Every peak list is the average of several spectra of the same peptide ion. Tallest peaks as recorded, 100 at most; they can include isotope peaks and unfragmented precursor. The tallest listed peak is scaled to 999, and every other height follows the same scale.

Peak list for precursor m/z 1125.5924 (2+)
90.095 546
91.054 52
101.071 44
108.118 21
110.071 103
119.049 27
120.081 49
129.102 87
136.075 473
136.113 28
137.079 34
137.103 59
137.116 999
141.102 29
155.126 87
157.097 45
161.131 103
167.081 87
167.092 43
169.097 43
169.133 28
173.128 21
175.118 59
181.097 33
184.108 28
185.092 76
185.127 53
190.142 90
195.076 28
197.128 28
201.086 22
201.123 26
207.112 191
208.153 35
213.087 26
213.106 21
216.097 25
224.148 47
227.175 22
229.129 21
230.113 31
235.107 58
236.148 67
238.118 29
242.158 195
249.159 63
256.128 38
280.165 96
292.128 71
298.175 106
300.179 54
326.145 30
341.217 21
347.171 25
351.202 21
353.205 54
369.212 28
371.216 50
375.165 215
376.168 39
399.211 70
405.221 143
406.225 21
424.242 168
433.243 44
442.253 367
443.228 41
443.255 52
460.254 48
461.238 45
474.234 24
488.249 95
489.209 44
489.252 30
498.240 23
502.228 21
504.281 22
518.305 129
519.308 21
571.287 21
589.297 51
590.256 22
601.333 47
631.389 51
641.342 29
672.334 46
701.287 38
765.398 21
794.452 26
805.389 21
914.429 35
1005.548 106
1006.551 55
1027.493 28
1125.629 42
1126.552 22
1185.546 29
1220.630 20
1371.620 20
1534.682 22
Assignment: AYK[Label:13C(6)15N(2)]APSLYQTNPNYILYSK[Label:13C(6)15N(2)]
Est. probability: 0.99
Modifications: a heavy SILAC label on K3 and a heavy SILAC label on K19 | Explained intensity: 59% | Protein: Ferrienterobactin receptor (fepA, P05825) | Protein positions: 487-505 | Stretches of unproven order: A1-Y2, P5-Q9, T10-N11, P12-N13
Peak assignments: imm Q 101.07; imm Y 136.08; imm Y iso1 137.08; y1-H2O 137.12; y1 155.13; a2 207.11; y2-H2O 224.15; b2 235.11; int(APS-H2O) 238.12; y2 242.16; int(APS) 256.13; int(PSL-H2O) 280.17; int(PSL) 298.18; int(NPN) 326.15; b3-H2O 353.21; int(APSL) 369.21; b3 371.22; int(PNY) 375.17; int(PNY) iso1 376.17; y3 405.22; y3 iso1 406.23; b4-H2O 424.24; b4 442.25; b4 iso1 443.26; int(PSLY) 461.24; int(PNYI) 488.25; int(NPNY) 489.21; int(PNYI) iso1 489.25; int(NYIL) 504.28; y4 518.31; y4 iso1 519.31; int(PSLYQ) 589.30; int(PNYIL) 601.33; y5 631.39; y6 794.45; y8 1005.55; y8 iso1 1006.55; y10 1220.63

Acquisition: The sample analysed here came from Escherichia coli. MS/MS fragmentation: HCD.